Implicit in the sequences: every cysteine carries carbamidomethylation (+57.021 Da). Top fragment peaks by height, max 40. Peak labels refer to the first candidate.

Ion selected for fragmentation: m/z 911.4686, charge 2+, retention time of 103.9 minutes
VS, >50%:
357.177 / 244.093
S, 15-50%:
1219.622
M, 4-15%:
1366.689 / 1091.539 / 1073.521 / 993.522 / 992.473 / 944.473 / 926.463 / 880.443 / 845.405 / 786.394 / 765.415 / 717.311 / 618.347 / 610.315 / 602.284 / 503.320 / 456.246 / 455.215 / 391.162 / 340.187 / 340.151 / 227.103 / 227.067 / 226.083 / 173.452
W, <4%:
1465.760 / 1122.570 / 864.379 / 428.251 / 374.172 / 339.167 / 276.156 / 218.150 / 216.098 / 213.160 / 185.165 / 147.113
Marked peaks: 147.113 [y1], 185.165 [LV-CO internal], 213.160 [LV internal], 216.098 [a2], 226.083 [b2-H2O], 227.067 [b2-NH3], 227.103 [PE internal], 244.093 [b2], 276.156 [y2], 339.167 [b3-H2O], 340.151 [b3-NH3], 340.187 [PEI internal], 357.177 [b3], 374.172 [FPE internal], 428.251 [a4], 455.215 [PEID internal], 456.246 [b4], 503.320 [y4], 602.284 [PEIDF internal], 610.315 [y10++], 618.347 [y5], 717.311 [PEIDFD internal], 765.415 [y6], 880.443 [y7], 993.522 [y8], 1122.570 [y9], 1219.622 [y10], 1366.689 [y11], 1465.760 [y12]
Rank 1: DQLVFPEIDFDKVEK
Probability correct: 99%
Could also be: nothing close
Modifications: none; Calculated monoisotopic mass: 1820.9196 Da; Precursor error: +1.7 ppm; Bonds covered: 12 of 14; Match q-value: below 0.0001; Organism: Fusobacterium nucleatum

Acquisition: The sample under study is from Fusobacterium nucleatum subsp. nucleatum ATCC 23726. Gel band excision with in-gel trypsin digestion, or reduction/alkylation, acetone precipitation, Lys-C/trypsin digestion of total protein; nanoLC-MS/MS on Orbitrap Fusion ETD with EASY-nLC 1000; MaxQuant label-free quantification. Recorded for this sample: strain: ATCC 23726; material: cells; genome: NZ_CP028109.1. Cleavage enzyme: trypsin. Fragmentation by HCD; spectra measured on Orbitrap Fusion.